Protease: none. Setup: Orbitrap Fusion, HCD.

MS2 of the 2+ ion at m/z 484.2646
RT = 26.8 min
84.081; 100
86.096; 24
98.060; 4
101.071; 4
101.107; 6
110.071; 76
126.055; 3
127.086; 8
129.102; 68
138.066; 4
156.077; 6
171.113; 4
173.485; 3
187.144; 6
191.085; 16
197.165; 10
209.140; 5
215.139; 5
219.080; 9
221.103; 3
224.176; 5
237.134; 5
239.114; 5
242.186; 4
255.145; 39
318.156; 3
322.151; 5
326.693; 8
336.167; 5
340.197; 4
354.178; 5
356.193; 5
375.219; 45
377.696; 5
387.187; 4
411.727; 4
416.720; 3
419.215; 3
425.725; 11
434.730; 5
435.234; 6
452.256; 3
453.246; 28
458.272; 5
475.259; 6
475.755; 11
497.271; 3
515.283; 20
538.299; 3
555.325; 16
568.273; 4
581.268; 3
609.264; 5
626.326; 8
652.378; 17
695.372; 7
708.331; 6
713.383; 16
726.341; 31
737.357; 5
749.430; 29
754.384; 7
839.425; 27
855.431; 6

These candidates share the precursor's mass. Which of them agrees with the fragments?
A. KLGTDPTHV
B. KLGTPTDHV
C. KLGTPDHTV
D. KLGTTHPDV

Chosen: A (KLGTDPTHV). Matched b and y ion counts: 10 for A, 7 for B, 6 for C and 5 for D.

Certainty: 0.99
Peak annotations: {"84.081": "imm K-NH3", "86.096": "imm L/I", "101.107": "a1", "110.071": "imm H", "171.113": "int. LG", "221.103": "int. TH-H2O", "224.176": "b2-H2O", "237.134": "y2-H2O", "239.114": "int. TH", "242.186": "b2", "255.145": "y2", "318.156": "int. PTH-H2O", "336.167": "int. PTH", "356.193": "y3", "387.187": "int. LGTD", "416.720": "b8-H2O^2+", "425.725": "b8^2+", "435.234": "y4-H2O", "453.246": "y4", "475.259": "parent-H2O^2+", "475.755": "parent-NH3^2+", "497.271": "b5-H2O", "515.283": "b5", "568.273": "y5", "695.372": "b7-H2O", "708.331": "y7-H2O", "713.383": "b7", "726.341": "y7", "839.425": "y8"}
Further peaks fit a co-eluting peptide: M(ox)APPPPRSV, 2+, precursor 484.26. Ions: b2 219.080, y4 458.272, y5 555.325, y6 652.378, y7 749.430